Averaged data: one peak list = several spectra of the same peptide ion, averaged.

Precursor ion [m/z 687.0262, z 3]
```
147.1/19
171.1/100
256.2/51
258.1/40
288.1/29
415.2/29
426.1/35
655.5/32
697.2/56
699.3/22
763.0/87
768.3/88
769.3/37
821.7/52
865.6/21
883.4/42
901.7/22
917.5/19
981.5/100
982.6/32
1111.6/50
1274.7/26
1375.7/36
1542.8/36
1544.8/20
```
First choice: GISC[+57.0215]VPATYEVNLRPTPGK, 90%
Theoretical neutral mass: 2058.0568 Da; Protein match: Indole-3-acetaldehyde oxidase (AO1, O23887); Protein positions: 1021-1039; Order not shown by the fragments: G1-I2, P6-E10, V11-N12, R14-G18
What each peak is: 981.5 [y9], 171.1 [b2], 768.3 [y7], 763.0 [y14-H2O^2+], 821.7 [y15^2+], 258.1 [b3], 769.3 [y7 13C], 1542.8 [y14], 655.5 [y6], 982.6 [y9 13C], 1274.7 [b12-NH3], 901.7 [y16^2+], 865.6 [y8-NH3], 147.1 [y1]

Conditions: Sample from Zea mays. Dissociation method: HCD. Low-resolution MS/MS; allow 0.5 m/z on fragment masses.